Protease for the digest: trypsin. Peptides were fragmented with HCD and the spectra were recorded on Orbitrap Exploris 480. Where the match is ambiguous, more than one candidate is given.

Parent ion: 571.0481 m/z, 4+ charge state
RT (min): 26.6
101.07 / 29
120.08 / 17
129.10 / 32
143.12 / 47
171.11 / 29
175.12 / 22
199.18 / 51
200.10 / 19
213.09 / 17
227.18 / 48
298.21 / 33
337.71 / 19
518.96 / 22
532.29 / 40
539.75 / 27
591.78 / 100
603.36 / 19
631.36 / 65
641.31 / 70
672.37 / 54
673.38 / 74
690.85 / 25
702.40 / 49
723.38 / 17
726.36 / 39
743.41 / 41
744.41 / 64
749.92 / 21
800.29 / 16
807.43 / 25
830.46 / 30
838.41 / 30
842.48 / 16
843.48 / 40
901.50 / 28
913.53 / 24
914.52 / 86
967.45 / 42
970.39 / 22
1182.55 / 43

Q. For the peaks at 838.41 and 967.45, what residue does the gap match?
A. Between the peaks lies a gap of 129.04, matching glutamate (E), for which the residue mass is 129.04.

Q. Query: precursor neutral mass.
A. 2280.163 Da, where the mass equals 4 times (m/z − 1.00728).

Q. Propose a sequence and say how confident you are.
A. FRDLVAQAVVSQEDYEQKR
Estimated confidence: confident, 99%

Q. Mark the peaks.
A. 591.78 (y9^2+), 641.31 (y10^2+), 631.36 (b5), 702.40 (b6), 143.12 (int(VA-CO)), 1182.55 (y9), 967.45 (y7), 532.29 (b4), 726.36 (y12^2+), 838.41 (y6), 830.46 (b7), 101.07 (immonium Q), 171.11 (int(VA)), 901.50 (b8), 539.75 (y8-NH3^2+), 690.85 (y11^2+), 175.12 (y1), 200.10 (int(AQ)), 723.38 (y5), 120.08 (immonium F)
Looks chimeric with: LLAVAPEGLTR/2 at m/z 570.35, with 227.18 (b2), 298.21 (b3), 672.37 (y6), 743.41 (y7), 842.48 (y8)